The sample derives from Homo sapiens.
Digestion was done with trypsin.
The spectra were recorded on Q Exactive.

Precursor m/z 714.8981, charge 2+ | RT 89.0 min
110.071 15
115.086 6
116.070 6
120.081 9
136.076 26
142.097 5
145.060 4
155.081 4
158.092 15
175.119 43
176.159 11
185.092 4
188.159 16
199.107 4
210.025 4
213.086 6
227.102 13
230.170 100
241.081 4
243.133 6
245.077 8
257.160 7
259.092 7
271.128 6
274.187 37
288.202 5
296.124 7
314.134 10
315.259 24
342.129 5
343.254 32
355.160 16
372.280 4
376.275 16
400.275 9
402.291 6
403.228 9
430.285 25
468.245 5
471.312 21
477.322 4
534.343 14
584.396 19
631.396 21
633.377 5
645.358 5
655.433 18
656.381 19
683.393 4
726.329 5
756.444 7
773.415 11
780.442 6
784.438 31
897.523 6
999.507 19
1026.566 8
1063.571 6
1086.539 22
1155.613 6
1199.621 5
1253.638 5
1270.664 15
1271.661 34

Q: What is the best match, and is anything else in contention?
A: [TMT6plex]-LSPEQLEEVR - 99%

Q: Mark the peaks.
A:
m/z 175.119: y1+ +R
m/z 274.187: y2+ +V
m/z 403.228: y3+ +E
m/z 645.358: y5+ +LE
m/z 773.415: y6+ +Q
m/z 999.507: y8+ +PE
m/z 1086.539: y9+ +S
m/z 343.254: b1+ +[TMT6plex]-L
m/z 430.285: b2+ +S
m/z 656.381: b4+ +PE
m/z 784.438: b5+ +Q
m/z 897.523: b6+ +L
m/z 1026.566: b7+ +E
m/z 1155.613: b8+ +E
m/z 158.092: y1-NH3+
m/z 257.160: y2-NH3+
m/z 315.259: a1+
m/z 402.291: a2+
m/z 756.444: a5+
m/z 296.124: int(SPE-H2O)
m/z 314.134: int(SPE)
m/z 355.160: int(PEQ)
m/z 468.245: int(PEQL)
m/z 726.329: int(PEQLEE)
m/z 230.170: tag ion

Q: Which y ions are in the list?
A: y1, y2, y3, y5, y6, y8 and y9.

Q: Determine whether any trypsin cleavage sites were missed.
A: Missed sites: 0.

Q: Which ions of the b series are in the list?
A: b1, b2, b4, b5, b6, b7 and b8.